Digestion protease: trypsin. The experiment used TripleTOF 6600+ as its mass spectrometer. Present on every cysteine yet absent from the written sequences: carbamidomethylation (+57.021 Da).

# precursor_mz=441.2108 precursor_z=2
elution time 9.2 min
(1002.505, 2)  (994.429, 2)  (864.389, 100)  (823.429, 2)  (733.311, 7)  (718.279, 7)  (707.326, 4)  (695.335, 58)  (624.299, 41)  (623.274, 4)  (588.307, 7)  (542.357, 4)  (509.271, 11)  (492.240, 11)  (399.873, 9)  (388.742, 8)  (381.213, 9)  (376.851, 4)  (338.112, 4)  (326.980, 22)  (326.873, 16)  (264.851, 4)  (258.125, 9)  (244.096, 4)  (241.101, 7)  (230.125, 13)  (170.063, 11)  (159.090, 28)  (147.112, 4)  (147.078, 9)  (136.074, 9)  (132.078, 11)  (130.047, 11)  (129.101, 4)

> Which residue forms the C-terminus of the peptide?
Lysine [K].

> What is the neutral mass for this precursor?
880.407 Da, obtained as 2 × (m/z − 1.00728).

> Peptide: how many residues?
7 residues in total.

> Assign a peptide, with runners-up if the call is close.
WADQAYK
Reliability: near certain
Other possibilities: none found

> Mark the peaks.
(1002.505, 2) [unknown]  (994.429, 2) [unknown]  (864.389, 100) [unknown]  (823.429, 2) [unknown]  (733.311, 7) [unknown]  (718.279, 7) [b6-17]  (707.326, 4) [unknown]  (695.335, 58) [y6]  (624.299, 41) [y5]  (623.274, 4) [unknown]  (588.307, 7) [unknown]  (542.357, 4) [unknown]  (509.271, 11) [y4]  (492.240, 11) [y4-17]  (399.873, 9) [unknown]  (388.742, 8) [unknown]  (381.213, 9) [y3]  (376.851, 4) [unknown]  (338.112, 4) [unknown]  (326.980, 22) [unknown]  (326.873, 16) [unknown]  (264.851, 4) [unknown]  (258.125, 9) [b2]  (244.096, 4) [unknown]  (241.101, 7) [unknown]  (230.125, 13) [unknown]  (170.063, 11) [unknown]  (159.090, 28) [immonium W]  (147.112, 4) [y1]  (147.078, 9) [unknown]  (136.074, 9) [immonium Y]  (132.078, 11) [unknown]  (130.047, 11) [unknown]  (129.101, 4) [y1-18]

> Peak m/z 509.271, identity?
Peak m/z 509.271 -> y4: the last 4 residues (QAYK), charge 1+.